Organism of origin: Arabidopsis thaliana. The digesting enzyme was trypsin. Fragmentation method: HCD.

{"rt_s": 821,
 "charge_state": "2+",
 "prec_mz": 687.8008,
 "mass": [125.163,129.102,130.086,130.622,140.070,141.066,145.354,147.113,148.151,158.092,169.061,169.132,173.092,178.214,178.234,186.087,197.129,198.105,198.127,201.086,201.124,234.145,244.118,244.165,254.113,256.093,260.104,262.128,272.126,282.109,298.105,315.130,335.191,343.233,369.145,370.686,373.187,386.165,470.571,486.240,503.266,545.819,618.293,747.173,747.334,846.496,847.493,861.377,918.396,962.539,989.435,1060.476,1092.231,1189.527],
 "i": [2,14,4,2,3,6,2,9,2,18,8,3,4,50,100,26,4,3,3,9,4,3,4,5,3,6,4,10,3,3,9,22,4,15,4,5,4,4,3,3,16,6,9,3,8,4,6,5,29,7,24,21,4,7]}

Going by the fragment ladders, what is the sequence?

Charge 2+ and m/z 687.8008 put the neutral mass of the precursor at 1373.587 Da.

The y series goes from the C-terminus, and its starting value is water plus a proton (19.018):
y1 147.113: +128.095 = K
y3 343.233: +196.120 = maybe P + V; order not shown
y4 503.266: +160.033 = C(+57.02)
y5 618.293: +115.027 = D
y6 747.334: +129.041 = E
y7 861.377: +114.043 = N
y8 918.396: +57.019 = G
y9 989.435: +71.039 = A
y10 1060.476: +71.041 = A
y11 1189.527: +129.051 = E
Last y ion to whole peptide (MH+): 185.07 = maybe A + N, or G + Q; order not shown

b series from the N-terminal end, starting value H+ (1.007):
b2 186.087: +185.080 = maybe A + N, or G + Q; order not shown
b3 315.130: +129.043 = E
b4 386.165: +71.035 = A

Together the steps give [185.080]EAAGNEDC(+57.02)[196.120]K, with each open stretch written as its mass.

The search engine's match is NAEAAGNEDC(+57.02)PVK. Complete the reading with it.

Gap 185.080 -> NA (185.080)
Gap 196.120 -> PV (196.121)
Total: 1373.588 Da calculated, 1373.587 Da from the precursor.

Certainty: almost certain
Fragment annotation: y1-H2O = 129.102, y1-NH3 = 130.086, y1 = 147.113, a2 = 158.092, b2-NH3 = 169.061, int PV-CO = 169.132, int AE-CO = 173.092, b2 = 186.087, int PV = 197.129, int AE = 201.086, int AEA-H2O = 254.113, int AEA = 272.126, b3-NH3 = 298.105, b3 = 315.130, y3 = 343.233, b4-NH3 = 369.145, b4 = 386.165, y4-NH3 = 486.240, y4 = 503.266, y5 = 618.293, y6 = 747.334, y7 = 861.377, y8 = 918.396, y9 = 989.435, y10 = 1060.476, y11 = 1189.527